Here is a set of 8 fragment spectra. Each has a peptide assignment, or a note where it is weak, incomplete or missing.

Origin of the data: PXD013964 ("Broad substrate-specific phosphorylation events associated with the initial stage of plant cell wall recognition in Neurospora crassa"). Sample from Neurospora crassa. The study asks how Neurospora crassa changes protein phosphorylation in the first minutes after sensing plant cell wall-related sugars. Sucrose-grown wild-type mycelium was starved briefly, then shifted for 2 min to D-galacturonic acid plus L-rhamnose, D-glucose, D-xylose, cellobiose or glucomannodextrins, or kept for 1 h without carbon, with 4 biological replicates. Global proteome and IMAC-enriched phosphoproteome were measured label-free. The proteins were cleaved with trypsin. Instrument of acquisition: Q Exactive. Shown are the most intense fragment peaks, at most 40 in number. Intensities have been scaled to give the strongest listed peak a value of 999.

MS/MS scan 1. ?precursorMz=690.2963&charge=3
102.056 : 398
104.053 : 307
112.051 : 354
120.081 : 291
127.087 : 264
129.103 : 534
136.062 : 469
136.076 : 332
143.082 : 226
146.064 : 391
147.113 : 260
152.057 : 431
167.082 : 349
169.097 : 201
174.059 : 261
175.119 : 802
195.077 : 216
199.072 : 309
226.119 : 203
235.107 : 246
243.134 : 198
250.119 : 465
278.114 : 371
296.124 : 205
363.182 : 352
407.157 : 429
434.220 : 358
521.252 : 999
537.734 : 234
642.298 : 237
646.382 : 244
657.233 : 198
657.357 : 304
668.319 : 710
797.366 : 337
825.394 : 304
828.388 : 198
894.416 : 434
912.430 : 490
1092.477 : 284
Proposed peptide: NSSMDSAIS(ph)AISSSSNTTTK
Match confidence: unlikely
Competing matches: NSS(ph)MDSAISAISSSSNTTTK (unlikely); NSSMDS(ph)AISAISSSSNTTTK (unlikely)
The peaks do not settle the modification site.
Fragment assignments for the leading candidate:
ion	m/z
y1	147.11
y8	825.39
y9	912.43
y1-H2O	129.10
y9-H2O	894.42
M immonium	104.05

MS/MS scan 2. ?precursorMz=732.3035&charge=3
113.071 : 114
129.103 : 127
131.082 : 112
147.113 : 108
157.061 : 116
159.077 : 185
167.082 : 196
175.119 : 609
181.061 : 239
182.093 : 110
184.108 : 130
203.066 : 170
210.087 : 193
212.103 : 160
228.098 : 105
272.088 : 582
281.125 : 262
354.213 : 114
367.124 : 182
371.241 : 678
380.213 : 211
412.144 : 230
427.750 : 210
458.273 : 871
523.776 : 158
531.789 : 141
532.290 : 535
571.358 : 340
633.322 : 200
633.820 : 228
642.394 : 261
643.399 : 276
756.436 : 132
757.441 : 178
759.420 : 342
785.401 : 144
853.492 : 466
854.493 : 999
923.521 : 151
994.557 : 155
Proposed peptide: ATS(ph)PNNPDDDDDVPMKVER
Match confidence: possible
Competing matches: AT(ph)SPNNPDDDDDVPMKVER (unlikely)
The peaks do not settle the modification site.
Fragment assignments for the leading candidate:
ion	m/z
y1	175.12
y6	759.42
y6(2+)	380.21

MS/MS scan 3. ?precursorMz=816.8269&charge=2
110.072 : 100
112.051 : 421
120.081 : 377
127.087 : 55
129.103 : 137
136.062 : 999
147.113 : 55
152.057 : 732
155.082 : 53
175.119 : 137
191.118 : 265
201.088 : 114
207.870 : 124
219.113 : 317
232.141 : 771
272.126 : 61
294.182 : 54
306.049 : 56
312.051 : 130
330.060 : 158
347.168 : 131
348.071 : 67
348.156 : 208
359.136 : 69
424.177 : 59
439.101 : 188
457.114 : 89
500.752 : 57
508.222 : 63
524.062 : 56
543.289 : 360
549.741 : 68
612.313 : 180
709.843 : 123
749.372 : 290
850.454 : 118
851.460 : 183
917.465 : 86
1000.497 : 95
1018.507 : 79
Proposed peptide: FAEATS(ph)VHS(ph)PVDGR
Match confidence: probable
Modifications: phosphorylation on S6 and phosphorylation on S9; Chemical formula: C63H99N19O28P2; Calculated monoisotopic mass: 1631.6382 Da; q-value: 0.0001; Protein: Hyphal anastamosis-8 protein (ham-8, Q7SEK3); Order not fixed by the main ion series: F1-A2, A4-V7, H8-S9, P10-V11
Fragment assignments:
ion	m/z
y1	175.12
y2	232.14
y3	347.17
y5	543.29
y7(2+)	424.18
b2	219.11
b3	348.16
y6-H3PO4	612.31
y7-H3PO4	749.37
y9-H3PO4(2+)	508.22
a2	191.12
internal-AE	201.09
internal-AEA	272.13
H immonium	110.07
F immonium	120.08

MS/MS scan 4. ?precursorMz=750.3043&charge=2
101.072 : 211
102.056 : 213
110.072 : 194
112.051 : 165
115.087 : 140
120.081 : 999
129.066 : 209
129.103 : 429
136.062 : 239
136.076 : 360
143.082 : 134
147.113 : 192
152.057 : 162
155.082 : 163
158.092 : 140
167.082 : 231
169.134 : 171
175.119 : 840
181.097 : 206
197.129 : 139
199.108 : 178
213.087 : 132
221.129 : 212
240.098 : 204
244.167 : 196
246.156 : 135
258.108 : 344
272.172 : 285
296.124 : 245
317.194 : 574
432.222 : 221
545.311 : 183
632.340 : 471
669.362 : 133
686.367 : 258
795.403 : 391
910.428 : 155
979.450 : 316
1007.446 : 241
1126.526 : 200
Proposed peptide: SSTFS(ph)DYSLDAAR
Match confidence: probable
Modifications: phosphorylation on S5; Chemical formula: C60H91N16O27P; Calculated monoisotopic mass: 1498.5977 Da; Protein: Uncharacterized protein (NCU00127, Q7RYK2); Order not fixed by the main ion series: S1-S5
Fragment assignments:
ion	m/z
y1	175.12
y2	246.16
y3	317.19
y4	432.22
y5	545.31
y6	632.34
y7	795.40
y8	910.43
y1-NH3	158.09
y9-H3PO4	979.45
y10-H3PO4	1126.53
b3-H2O	258.11
internal-AA-CO	115.09
internal-AA	143.08
F immonium	120.08
Y immonium	136.08

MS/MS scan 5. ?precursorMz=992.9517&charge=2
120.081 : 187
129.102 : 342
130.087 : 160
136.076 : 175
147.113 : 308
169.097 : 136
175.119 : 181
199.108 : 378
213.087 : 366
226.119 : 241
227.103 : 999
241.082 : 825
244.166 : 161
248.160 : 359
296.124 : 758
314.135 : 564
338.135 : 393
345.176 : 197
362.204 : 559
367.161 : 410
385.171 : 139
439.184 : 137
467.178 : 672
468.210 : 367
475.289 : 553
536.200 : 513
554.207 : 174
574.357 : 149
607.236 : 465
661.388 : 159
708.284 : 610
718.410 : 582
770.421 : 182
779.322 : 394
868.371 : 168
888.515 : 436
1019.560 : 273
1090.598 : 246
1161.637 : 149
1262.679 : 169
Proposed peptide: (ac)-S(ph)EPESATAAMGIGSVLNTK
Match confidence: confident
Modifications: acetylation on the N-terminus and phosphorylation on S1; Chemical formula: C79H134N21O34PS; Calculated monoisotopic mass: 1983.8860 Da; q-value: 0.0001; Protein: Zinc finger protein 58 (NCU03975, Q7RU10); Order not fixed by the main ion series: S1-A6, G11-I12
Fragment assignments:
ion	m/z
y1	147.11
y2	248.16
y3	362.20
y4	475.29
y5	574.36
y6	661.39
y7	718.41
y9	888.52
y10	1019.56
y11	1090.60
y12	1161.64
y13	1262.68
y1-H2O	129.10
y1-NH3	130.09
y3-NH3	345.18
b2-H3PO4	241.08
b3-H3PO4	338.14
b4-H3PO4	467.18
b5-H3PO4	554.21
b9-H3PO4	868.37
internal-EP-CO	199.11
internal-EP	227.10
internal-PES-H2O	296.12
internal-PES	314.14
internal-PESA	385.17

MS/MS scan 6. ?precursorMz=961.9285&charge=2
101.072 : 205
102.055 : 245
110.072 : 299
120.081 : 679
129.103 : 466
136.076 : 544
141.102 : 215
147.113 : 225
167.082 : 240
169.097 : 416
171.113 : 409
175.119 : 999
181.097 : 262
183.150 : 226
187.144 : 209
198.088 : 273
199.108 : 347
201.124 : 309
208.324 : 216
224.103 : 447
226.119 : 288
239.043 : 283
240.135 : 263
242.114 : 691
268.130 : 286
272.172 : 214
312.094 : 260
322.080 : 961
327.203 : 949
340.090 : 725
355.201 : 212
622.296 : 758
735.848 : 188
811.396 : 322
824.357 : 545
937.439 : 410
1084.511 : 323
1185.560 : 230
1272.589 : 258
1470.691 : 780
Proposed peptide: S(ph)ATLPTSTFLSDANFDR
Match confidence: probable
Modifications: phosphorylation on S1; Chemical formula: C80H124N21O32P; Calculated monoisotopic mass: 1921.8459 Da; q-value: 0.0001; Protein: ATRX (atrx, Q7SBI2); Order not fixed by the main ion series: S1-A2, P5-T6, S11-D12, A13-D16
Fragment assignments:
ion	m/z
y1	175.12
y5	622.30
y7	824.36
y8	937.44
y9	1084.51
y10	1185.56
y11	1272.59
y13	1470.69
y13(2+)	735.85
b2	239.04
b3	340.09
b3-H3PO4	242.11
b3-H2O	322.08
b4-H3PO4	355.20
a3	312.09
internal-PT-CO	171.11
internal-PT-H2O	181.10
internal-PT	199.11
internal-LS	201.12
F immonium	120.08

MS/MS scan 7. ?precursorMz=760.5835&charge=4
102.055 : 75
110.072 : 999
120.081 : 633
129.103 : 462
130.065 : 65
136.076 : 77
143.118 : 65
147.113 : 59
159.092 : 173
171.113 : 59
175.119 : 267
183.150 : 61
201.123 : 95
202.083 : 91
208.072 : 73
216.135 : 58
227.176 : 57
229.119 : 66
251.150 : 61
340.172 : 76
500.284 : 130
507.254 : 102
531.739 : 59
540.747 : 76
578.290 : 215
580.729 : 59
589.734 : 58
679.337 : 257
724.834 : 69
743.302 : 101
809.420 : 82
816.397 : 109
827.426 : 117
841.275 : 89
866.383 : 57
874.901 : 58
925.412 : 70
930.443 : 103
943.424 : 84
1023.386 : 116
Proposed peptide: RNS(ph)NSSDISHLSNVSASSWNHTASSSAR
Match confidence: unlikely
Competing matches: RNSNS(ph)SDISHLSNVSASSWNHTASSSAR (unlikely); RNSNSS(ph)DISHLSNVSASSWNHTASSSAR (unlikely)
The peaks do not settle the modification site.
Protein: Transglutaminase-like domain-containing protein (NCU04382, Q7RZ90)
Fragment assignments for the leading candidate:
ion	m/z
y1	175.12
y5	507.25
y6	578.29
y7	679.34
y7(2+)	340.17
y8	816.40
y9	930.44
y14(2+)	724.83
y17(2+)	874.90
b10(2+)	589.73
b7-H3PO4	743.30
b9-H3PO4	943.42
b9-H2O	1023.39
b10-H3PO4(2+)	540.75
b10-H2O(2+)	580.73
b16-H2O(2+)	866.38
internal-IS	201.12
internal-NS	202.08
internal-DI	229.12
internal-HL	251.15
H immonium	110.07
W immonium	159.09

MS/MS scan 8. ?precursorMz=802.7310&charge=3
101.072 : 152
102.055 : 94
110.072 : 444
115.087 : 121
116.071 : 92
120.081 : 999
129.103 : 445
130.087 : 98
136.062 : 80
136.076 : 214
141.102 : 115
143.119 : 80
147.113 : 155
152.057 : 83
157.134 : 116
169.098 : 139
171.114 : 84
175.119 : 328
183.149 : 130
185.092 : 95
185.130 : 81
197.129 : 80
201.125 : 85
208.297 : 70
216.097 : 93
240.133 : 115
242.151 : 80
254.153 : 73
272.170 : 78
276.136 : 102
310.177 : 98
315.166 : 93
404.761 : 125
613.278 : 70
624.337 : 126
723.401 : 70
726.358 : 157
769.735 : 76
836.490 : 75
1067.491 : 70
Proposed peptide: FAQEHLPEDPMFQLVSQVYK
Match confidence: probable
Modifications: none; Chemical formula: C111H164N26O32S; Calculated monoisotopic mass: 2405.1726 Da; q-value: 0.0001; Protein: Citrate synthase, mitochondrial (cit-1, P34085); Order not fixed by the main ion series: F1-H5, P7-D9, P10-Q13, S16-V18
Fragment assignments:
ion	m/z
y1	147.11
y2	310.18
y5	624.34
y6	723.40
y7	836.49
b5	613.28
b6	726.36
b9	1067.49
y1-H2O	129.10
y1-NH3	130.09
internal-SQ	216.10
internal-QL	242.15
internal-FQ	276.14
internal-VSQ	315.17
Q immonium	101.07
E immonium	102.06
H immonium	110.07
F immonium	120.08
Y immonium	136.08